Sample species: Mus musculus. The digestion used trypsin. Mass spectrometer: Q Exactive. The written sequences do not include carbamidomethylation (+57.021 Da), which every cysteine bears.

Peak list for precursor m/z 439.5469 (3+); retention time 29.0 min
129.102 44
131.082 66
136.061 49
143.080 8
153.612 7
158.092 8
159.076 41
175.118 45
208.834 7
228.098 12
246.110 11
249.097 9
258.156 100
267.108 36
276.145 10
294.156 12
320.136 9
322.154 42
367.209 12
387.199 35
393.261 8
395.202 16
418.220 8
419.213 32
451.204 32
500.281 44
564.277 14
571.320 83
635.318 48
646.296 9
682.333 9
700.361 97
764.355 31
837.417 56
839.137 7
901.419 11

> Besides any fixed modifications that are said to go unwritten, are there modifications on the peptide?
Yes. Reportable: oxidation on M11.

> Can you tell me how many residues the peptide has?
Peptide length = 12 residues.

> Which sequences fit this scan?
ASTGVHEALEM[Oxidation]R
P(correct): 99%

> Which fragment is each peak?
[(131.082, "a2"), (158.092, "y1-NH3"), (159.076, "b2"), (175.118, "y1"), (228.098, "STG-H2O internal"), (246.110, "STG internal"), (258.156, "y2-CH4SO"), (294.156, "GVH internal"), (322.154, "y2"), (387.199, "y3-CH4SO"), (395.202, "TGVH internal"), (500.281, "y4-CH4SO"), (564.277, "y4"), (571.320, "y5-CH4SO"), (635.318, "y5"), (700.361, "y6-CH4SO"), (764.355, "y6"), (837.417, "y7-CH4SO"), (901.419, "y7")]

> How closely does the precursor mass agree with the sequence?
Since the calculated m/z is 439.5470, the error works out to -0.1 ppm.